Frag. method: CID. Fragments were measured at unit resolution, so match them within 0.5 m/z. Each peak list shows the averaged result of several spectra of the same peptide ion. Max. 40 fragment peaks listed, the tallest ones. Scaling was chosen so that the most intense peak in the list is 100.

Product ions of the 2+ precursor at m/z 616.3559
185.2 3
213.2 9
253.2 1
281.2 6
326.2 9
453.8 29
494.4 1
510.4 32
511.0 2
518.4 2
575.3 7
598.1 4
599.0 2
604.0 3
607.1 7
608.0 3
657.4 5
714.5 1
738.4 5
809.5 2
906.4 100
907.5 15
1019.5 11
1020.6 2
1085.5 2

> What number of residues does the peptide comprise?
The peptide has 12 residues.

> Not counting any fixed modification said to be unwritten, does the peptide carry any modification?
No, none.

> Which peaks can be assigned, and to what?
- 185.2: a2
- 213.2: b2
- 326.2: b3
- 453.8: y9(2+)
- 494.4: b5
- 510.4: y10(2+)
- 518.4: y5
- 575.3: y6
- 657.4: b6
- 714.5: b7
- 738.4: y7
- 906.4: y9
- 907.5: y9 13C
- 1019.5: y10
- 1020.6: y10 13C

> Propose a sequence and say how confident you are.
VLLPAYGGSNIK
Posterior probability: 99%